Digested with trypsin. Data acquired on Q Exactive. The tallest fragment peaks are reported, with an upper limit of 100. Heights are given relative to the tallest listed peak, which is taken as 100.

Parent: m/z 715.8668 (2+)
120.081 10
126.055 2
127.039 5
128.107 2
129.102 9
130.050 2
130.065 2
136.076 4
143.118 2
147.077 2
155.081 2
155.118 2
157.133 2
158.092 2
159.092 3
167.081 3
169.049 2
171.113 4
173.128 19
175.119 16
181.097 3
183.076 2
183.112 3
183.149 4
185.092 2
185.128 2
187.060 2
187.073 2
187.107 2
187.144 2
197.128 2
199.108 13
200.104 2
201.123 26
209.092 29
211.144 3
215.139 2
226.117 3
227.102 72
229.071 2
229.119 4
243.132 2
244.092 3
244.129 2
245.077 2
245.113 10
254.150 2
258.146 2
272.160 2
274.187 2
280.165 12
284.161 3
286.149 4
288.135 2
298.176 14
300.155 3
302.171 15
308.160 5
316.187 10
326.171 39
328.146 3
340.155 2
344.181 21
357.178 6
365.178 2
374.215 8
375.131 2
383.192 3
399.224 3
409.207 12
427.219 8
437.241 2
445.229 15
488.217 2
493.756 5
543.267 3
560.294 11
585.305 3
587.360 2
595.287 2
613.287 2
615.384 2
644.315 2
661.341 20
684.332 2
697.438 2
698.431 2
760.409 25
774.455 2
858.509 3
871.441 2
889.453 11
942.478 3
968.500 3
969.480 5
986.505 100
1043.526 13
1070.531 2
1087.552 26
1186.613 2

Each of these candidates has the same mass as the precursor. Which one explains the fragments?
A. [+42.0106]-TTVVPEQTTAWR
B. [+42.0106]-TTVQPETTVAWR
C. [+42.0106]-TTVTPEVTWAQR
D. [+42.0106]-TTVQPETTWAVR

Pick C, [+42.0106]-TTVTPEVTWAQR.

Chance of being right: 0.99
Peak labels: 175.119 [y1], 374.215 [y3], 560.294 [y4], 661.341 [y5], 760.409 [y6], 889.453 [y7], 986.505 [y8], 493.756 [y8++], 1087.552 [y9], 1186.613 [y10], 245.113 [b2], 344.181 [b3], 445.229 [b4], 871.441 [b8], 158.092 [y1-NH3], 286.149 [y2-NH3], 543.267 [y4-NH3], 644.315 [y5-NH3], 968.500 [y8-H2O], 969.480 [y8-NH3], 1070.531 [y9-NH3], 585.305 [y10-NH3++], 227.102 [b2-H2O], 326.171 [b3-H2O], 427.219 [b4-H2O], 316.187 [a3], 171.113 [int(TP-CO)], 173.128 [int(TV-CO)], 181.097 [int(TP-H2O)], 183.112 [int(TV-H2O)], 199.108 [int(TP)], 200.104 [int(AQ)], 201.123 [int(TV)], 229.119 [int(EV)], 280.165 [int(VTP-H2O)], 284.161 [int(TVT-H2O)], 288.135 [int(TW)], 298.176 [int(VTP)], 302.171 [int(TVT)], 399.224 [int(TVTP)], 684.332 [int(PEVTWA)], 159.092 [immonium W]